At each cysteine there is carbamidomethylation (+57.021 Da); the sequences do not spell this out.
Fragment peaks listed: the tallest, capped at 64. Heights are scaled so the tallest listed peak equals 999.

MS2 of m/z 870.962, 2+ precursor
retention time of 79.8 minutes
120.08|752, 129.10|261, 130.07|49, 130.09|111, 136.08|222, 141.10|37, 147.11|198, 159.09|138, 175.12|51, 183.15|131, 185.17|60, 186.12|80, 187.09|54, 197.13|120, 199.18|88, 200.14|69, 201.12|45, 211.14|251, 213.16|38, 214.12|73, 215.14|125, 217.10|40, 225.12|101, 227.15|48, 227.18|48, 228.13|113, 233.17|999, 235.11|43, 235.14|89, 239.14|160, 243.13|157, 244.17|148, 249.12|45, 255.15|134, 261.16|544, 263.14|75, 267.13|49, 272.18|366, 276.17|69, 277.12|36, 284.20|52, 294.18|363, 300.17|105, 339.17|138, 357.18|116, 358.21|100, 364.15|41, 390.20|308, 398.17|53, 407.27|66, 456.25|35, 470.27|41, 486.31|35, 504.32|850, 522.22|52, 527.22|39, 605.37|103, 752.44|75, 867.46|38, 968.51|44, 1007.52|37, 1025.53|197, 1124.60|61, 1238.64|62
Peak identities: y1 +K at 147.11, y2 +F at 294.18, y3 +L at 407.27, y4 +P at 504.32, y5 +T at 605.37, y6 +F at 752.44, y7 +D at 867.46, y8 +T at 968.51, y9 +G at 1025.53, y10 +V at 1124.60, y11 +N at 1238.64, b2 +FI at 261.16, b3 +E at 390.20, y1-H2O at 129.10, y1-NH3 at 130.09, y2-H2O at 276.17, y4-H2O at 486.31, y9-H2O at 1007.52, a2 at 233.17, int PL-CO at 183.15, int NV-CO at 186.12, int PL at 211.14, int NV at 214.12, int IE-CO at 215.14, int IE-H2O at 225.12, int LN at 228.13, int IE at 243.13, int FT at 249.12, int ELN-H2O at 339.17, int ELN at 357.18, int PLF at 358.21, int TDF at 364.15, imm. F at 120.08
Top hit: FIELNVGTDFTPLFK (near certain, 99%)
Formula: C84H125N17O23
Calculated mass: 1739.9134 Da
Source protein: Pyruvate-ferredoxin oxidoreductase (TDE_2198, Q73KL9)
Organism: Treponema denticola
Observed mass: 1739.909 Da
Residues whose order the peaks leave open: F1-I2

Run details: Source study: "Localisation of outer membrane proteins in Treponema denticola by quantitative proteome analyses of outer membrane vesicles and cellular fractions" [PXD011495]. Biological source: Treponema denticola ATCC 35405. Sample details: strain: ATCC 35405. Proteolysis: trypsin. Fragmentation was carried out by HCD, with Q Exactive as the instrument.